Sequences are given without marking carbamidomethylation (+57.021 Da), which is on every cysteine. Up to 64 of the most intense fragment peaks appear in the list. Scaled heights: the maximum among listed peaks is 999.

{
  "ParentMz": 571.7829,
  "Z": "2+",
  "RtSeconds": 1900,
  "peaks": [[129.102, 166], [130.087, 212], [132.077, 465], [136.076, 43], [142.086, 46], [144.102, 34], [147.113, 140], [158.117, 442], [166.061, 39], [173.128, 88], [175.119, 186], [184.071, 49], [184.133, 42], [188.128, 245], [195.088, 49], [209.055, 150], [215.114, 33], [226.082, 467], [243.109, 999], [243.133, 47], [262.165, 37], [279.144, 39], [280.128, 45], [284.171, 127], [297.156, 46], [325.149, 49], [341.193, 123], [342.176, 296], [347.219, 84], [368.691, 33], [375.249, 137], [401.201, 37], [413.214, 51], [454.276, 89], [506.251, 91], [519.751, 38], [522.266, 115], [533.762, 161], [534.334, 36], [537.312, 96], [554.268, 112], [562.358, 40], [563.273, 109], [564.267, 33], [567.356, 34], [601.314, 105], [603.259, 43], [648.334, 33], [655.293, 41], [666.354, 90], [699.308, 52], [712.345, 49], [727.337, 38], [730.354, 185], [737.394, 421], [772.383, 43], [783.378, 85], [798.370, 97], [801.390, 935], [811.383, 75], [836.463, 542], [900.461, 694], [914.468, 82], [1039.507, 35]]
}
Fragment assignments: 147.113 -> y(1) | 284.171 -> y(2) | 341.193 -> y(3) | 454.276 -> y(4) | 601.314 -> y(5) | 730.354 -> y(6) | 801.390 -> y(7) | 401.201 -> y(7)^2 | 900.461 -> y(8) | 243.109 -> b(2) | 342.176 -> b(3) | 413.214 -> b(4) | 129.102 -> y(1)-H2O | 130.087 -> y(1)-NH3 | 537.312 -> y(5)-CH4SO | 666.354 -> y(6)-CH4SO | 712.345 -> y(6)-H2O | 737.394 -> y(7)-CH4SO | 783.378 -> y(7)-H2O | 836.463 -> y(8)-CH4SO | 506.251 -> y(9)-NH3^2 | 226.082 -> b(2)-NH3 | 325.149 -> b(3)-NH3 | 215.114 -> a(2) | 563.273 -> parent-NH3^2 | 195.088 -> int. GH
Assignment: NQVAEM[+15.9949]LGHK
Confidence: very strong, 99%
Also possible: nothing close
Mods: oxidation on M6; Chemical formula: C47H79N15O16S; Precursor error: -3.3 ppm; Protein: WD repeat-containing protein 62 (WDR62, O43379); Protein positions: 146-155; Species: Homo sapiens; Residues the ladder does not order: N1-Q2

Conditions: The sample derives from Homo sapiens. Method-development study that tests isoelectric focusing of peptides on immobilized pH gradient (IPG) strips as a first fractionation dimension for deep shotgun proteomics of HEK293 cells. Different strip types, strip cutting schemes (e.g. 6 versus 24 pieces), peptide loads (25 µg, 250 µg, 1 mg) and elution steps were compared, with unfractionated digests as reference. Sample details: run type: fraction series; strain: HEK293; material: cells; dose: 250 µg peptide; fraction: 06. The proteins were cleaved with trypsin. Fragmentation mode: HCD.